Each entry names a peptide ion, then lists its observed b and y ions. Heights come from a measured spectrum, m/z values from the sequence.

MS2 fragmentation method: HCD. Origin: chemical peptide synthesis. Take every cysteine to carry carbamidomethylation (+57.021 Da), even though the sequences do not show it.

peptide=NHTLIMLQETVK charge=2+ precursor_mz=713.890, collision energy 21
147.113,0.10 "y1"
246.181,0.06 "y2"
252.109,1.00 "b2"
347.229,0.06 "y3"
353.157,0.31 "b3"
466.241,0.26 "b4"
476.271,0.09 "y4"
579.325,0.31 "b5"
604.330,0.11 "y5"
656.868,0.30 "y11++"
710.365,0.15 "b6"
717.414,0.17 "y6"
848.455,0.44 "y7"
951.508,0.06 "b8"
961.539,0.47 "y8"
1074.623,0.40 "y9"
1080.551,0.06 "b9"
1175.670,0.89 "y10"
1181.598,0.07 "b10"

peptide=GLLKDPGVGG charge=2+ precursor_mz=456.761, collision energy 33
133.061,1.00 "y2"
171.113,0.18 "b2"
232.129,0.05 "y3"
284.197,0.06 "b3"
312.689,0.02 "b6++"
386.203,0.43 "y5"
412.292,0.04 "b4"
501.230,0.08 "y6"
527.319,0.38 "b5"
624.372,0.03 "b6"
629.325,0.21 "y7"
681.393,0.86 "b7"
742.409,0.21 "y8"
780.461,0.33 "b8"

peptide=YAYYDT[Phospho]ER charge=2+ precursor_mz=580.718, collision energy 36
175.119,0.93 "y1"
235.108,1.00 "b2"
304.162,0.68 "y2"
398.171,0.07 "b3"
600.203,0.14 "y4"
763.266,0.31 "y5"
926.329,0.19 "y6"
997.366,0.07 "y7"

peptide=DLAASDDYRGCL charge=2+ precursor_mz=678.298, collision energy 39
132.102,0.02 "y1"
229.118,1.00 "b2"
292.133,0.04 "y2"
300.155,0.35 "b3"
349.154,0.01 "y3"
371.193,0.03 "b4"
392.176,0.01 "y6++"
505.255,0.05 "y4"
668.318,0.58 "y5"
783.345,0.18 "y6"
898.372,0.09 "y7"
985.404,0.28 "y8"
1056.442,0.18 "y9"
1127.479,0.12 "y10"

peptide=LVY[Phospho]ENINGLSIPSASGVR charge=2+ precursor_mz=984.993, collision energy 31
175.119,0.04 "y1"
213.160,0.07 "b2"
331.209,0.04 "y3"
418.241,0.06 "y4"
456.189,0.19 "b3"
489.278,0.01 "y5"
576.310,0.02 "y6"
585.232,0.10 "b4"
673.363,1.00 "y7"
699.275,0.19 "b5"
786.447,0.14 "y8"
812.359,0.11 "b6"
873.479,0.37 "y9"
926.402,0.04 "b7"
983.423,0.04 "b8"
986.563,0.06 "y10"
1043.584,0.29 "y11"
1096.507,0.01 "b9"
1157.627,0.45 "y12"
1270.711,0.09 "y13"
1384.754,0.09 "y14"
1513.797,0.06 "y15"
1756.827,0.01 "y16"

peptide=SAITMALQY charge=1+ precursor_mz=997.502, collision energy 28
159.076,0.02 "b2"
272.160,0.09 "b3"
310.140,0.17 "y2"
373.208,0.22 "b4"
423.224,0.09 "y3"
504.249,0.21 "b5"
575.286,1.00 "b6"
625.301,0.04 "y5"
688.370,0.30 "b7"
726.349,0.03 "y6"
816.428,0.08 "b8"

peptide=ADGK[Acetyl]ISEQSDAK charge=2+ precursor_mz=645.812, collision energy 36
147.113,0.08 "y1"
187.071,0.11 "b2"
218.150,0.24 "y2"
244.093,0.02 "b3"
333.177,0.11 "y3"
414.198,0.23 "b4"
420.209,0.24 "y4"
524.269,0.01 "y9++"
548.267,0.14 "y5"
677.310,0.14 "y6"
764.342,1.00 "y7"
877.426,0.66 "y8"
1047.532,0.02 "y9"
1104.553,0.06 "y10"

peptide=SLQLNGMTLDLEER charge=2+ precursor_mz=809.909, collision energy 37
175.119,0.44 "y1"
201.123,0.56 "b2"
304.162,0.47 "y2"
329.182,0.43 "b3"
433.204,0.13 "y3"
546.288,0.72 "y4"
661.315,0.26 "y5"
774.399,0.24 "y6"
875.447,0.56 "y7"
1006.487,0.22 "y8"
1063.509,0.65 "y9"
1177.552,1.00 "y10"
1290.636,0.51 "y11"

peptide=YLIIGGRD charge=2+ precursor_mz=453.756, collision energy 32
277.155,0.45 "b2"
347.167,0.03 "y3"
390.239,0.03 "b3"
404.189,0.47 "y4"
517.273,0.76 "y5"
630.357,1.00 "y6"
743.441,0.12 "y7"

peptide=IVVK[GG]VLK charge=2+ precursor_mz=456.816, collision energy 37
147.113,0.36 "y1"
213.160,0.43 "b2"
260.197,0.22 "y2"
359.265,0.34 "y3"
554.366,0.11 "b4"
601.403,0.42 "y4"
653.434,0.06 "b5"
700.472,1.00 "y5"
799.540,0.38 "y6"

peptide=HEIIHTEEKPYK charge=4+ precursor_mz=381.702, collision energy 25
147.113,0.19 "y1"
204.118,0.55 "y3++"
222.127,0.01 "y5+++"
267.109,0.22 "b2"
268.166,0.04 "y4++"
310.176,0.30 "y2"
315.672,0.34 "b5++"
332.687,0.14 "y5++"
344.510,0.12 "y8+++"
366.195,0.16 "b6++"
373.193,0.09 "b9+++"
380.193,0.34 "b3"
382.205,1.00 "y9+++"
397.208,0.02 "y6++"
405.544,0.07 "b10+++"
407.229,0.88 "y3"
430.717,0.35 "b7++"
447.732,0.30 "y7++"
459.898,0.25 "b11+++"
493.277,0.41 "b4"
495.238,0.38 "b8++"
516.261,0.29 "y8++"
535.324,0.03 "y4"
559.285,0.10 "b9++"
572.803,0.03 "y9++"
630.336,0.10 "b5"
664.366,0.10 "y5"
793.409,0.02 "y6"
860.426,0.02 "b7"

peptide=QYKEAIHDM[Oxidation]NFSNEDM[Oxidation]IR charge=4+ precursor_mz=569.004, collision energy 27
175.119,0.14 "y1"
218.123,0.02 "y3++"
275.636,0.04 "y4++"
288.203,0.14 "y2"
292.129,0.03 "b2"
340.158,0.02 "y5++"
397.179,0.06 "y6++"
416.189,0.05 "b10+++"
435.238,0.22 "y3"
440.695,0.01 "y7++"
465.212,0.04 "b11+++"
493.241,0.02 "b8++"
494.222,0.05 "b12+++"
532.237,0.02 "b13+++"
550.265,0.59 "y4"
566.758,0.06 "b9++"
575.251,0.03 "b14+++"
575.584,0.02 "y14+++"
620.304,0.01 "b5"
623.780,1.00 "b10++"
661.296,0.07 "y16+++"
679.308,0.33 "y5"
697.314,0.31 "b11++"
740.830,0.15 "b12++"
793.351,0.38 "y6"
797.851,0.15 "b13++"
862.373,0.04 "b14++"
870.447,0.01 "b7"
880.383,0.09 "y7"
919.886,0.02 "b15++"
993.404,0.01 "b16++"